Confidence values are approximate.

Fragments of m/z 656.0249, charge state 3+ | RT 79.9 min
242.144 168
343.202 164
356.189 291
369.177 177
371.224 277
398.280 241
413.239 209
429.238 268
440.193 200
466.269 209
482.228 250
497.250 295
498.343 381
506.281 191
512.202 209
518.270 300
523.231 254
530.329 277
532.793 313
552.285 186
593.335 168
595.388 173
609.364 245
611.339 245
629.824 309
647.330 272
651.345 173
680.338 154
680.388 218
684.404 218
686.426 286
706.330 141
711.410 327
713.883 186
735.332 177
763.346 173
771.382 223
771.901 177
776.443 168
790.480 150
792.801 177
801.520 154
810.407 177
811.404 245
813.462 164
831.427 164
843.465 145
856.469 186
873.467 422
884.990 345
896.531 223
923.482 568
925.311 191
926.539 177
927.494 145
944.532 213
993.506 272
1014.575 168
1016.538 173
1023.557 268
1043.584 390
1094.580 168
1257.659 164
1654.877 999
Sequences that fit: {"TPIIDAVYAVLYEGKDAK": "90%"}
Chemical formula: C91H144N20O28
Intensity explained: 27%
Bonds covered: 8 of 17
Neutral mass: 1965.053 Da
Order not fixed by the main ion series: T1-I3, V7-Y8, A9-V10, E13-K18
Labelled peaks: 647.33 = y6, 810.41 = y7, 923.48 = y8, 713.88 = y13++, 771.38 = y14++, 1654.88 = y15, 611.34 = b6, 873.47 = b8, 1043.58 = b10, 593.34 = b6-H2O, 413.24 = IIDA internal, 609.36 = PIIDAV internal

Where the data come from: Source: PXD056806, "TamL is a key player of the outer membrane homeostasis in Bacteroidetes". Species of origin: Flavobacterium johnsoniae. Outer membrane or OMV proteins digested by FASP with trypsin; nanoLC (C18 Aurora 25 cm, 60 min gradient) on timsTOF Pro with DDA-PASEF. Recorded for this sample: medium: CYE medium. Digestion enzyme: trypsin. Instrument = timsTOF Pro.